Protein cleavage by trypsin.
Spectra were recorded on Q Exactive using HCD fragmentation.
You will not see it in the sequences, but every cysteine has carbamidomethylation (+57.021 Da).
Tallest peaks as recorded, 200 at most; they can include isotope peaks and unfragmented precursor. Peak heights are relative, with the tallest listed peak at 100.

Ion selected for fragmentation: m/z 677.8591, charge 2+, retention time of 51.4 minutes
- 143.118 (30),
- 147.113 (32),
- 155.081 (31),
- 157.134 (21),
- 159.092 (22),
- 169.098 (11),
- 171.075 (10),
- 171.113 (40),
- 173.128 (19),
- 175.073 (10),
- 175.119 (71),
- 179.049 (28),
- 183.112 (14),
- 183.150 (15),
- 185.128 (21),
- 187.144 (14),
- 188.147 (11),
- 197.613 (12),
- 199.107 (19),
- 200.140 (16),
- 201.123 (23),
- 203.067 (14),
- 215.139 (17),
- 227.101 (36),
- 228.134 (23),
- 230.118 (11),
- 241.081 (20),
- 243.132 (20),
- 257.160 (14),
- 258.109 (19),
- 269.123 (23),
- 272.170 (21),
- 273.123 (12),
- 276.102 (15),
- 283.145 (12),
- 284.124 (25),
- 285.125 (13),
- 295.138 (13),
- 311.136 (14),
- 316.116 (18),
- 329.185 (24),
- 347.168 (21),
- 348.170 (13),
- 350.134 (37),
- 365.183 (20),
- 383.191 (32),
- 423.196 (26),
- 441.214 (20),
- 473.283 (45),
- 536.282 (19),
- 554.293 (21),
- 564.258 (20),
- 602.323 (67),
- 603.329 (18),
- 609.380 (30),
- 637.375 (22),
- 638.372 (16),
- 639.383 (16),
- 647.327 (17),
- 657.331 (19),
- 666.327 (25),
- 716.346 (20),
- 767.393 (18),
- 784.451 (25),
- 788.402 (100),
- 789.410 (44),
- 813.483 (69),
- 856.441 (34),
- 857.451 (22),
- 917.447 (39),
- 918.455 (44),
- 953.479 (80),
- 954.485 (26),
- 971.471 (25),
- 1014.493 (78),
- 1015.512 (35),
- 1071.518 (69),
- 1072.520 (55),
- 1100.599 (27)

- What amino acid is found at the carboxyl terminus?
  Arginine, R.

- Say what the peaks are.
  {"175.119": "y1", "473.283": "y4", "602.323": "y5", "788.402": "y6", "917.447": "y7", "1014.493": "y8", "1071.518": "y9", "171.113": "b2", "953.479": "b9", "257.160": "y2-NH3", "143.118": "a2", "228.134": "internal-GLG", "284.124": "internal-GPE", "159.092": "imm(W)", "603.329": "y5 13C", "789.410": "y6 13C", "918.455": "y7 13C", "954.485": "b9 13C", "1072.520": "y9 13C"}

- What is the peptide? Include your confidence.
  1. LGLGPEWEAQVR, 99%

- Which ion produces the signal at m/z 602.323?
  m/z 602.323 = y5; the last 5 residues (EAQVR), charge 1+.